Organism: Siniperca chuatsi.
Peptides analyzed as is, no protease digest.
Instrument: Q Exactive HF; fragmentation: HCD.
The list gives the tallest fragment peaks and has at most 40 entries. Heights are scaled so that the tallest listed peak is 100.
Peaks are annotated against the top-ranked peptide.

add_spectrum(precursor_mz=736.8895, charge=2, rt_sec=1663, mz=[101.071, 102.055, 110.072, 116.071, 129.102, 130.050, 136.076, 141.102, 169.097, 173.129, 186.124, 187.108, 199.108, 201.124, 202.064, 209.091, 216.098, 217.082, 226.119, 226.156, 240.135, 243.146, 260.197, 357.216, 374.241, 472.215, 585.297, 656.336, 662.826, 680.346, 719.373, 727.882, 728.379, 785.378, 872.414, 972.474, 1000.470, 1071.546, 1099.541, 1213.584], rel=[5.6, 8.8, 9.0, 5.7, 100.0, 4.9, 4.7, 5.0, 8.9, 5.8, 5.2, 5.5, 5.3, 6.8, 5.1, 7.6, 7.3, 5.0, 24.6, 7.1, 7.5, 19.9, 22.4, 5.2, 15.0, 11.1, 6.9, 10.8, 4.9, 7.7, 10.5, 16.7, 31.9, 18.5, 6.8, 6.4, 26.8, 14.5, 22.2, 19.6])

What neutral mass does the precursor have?
Computed: 1471.764 Da. Method: (m/z − 1.00728) × 2.

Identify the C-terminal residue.
That is leucine or isoleucine (L/I).

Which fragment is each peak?
mz,ion
728.379,prec-NH3(2+)
1000.470,b9
260.197,y2
1099.541,b10
243.146,int(NK)
1213.584,b11
785.378,b7
727.882,prec-H2O(2+)
374.241,y3
1071.546,a10
472.215,b4
656.336,b6
102.055,a1
216.098,int(SQ)
585.297,b5
872.414,b8
972.474,a9
101.071,imm(Q)
357.216,y3-NH3
217.082,int(ES)
662.826,b12-NH3(2+)

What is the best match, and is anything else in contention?
ERADIAESQVNKL (confidence 99%)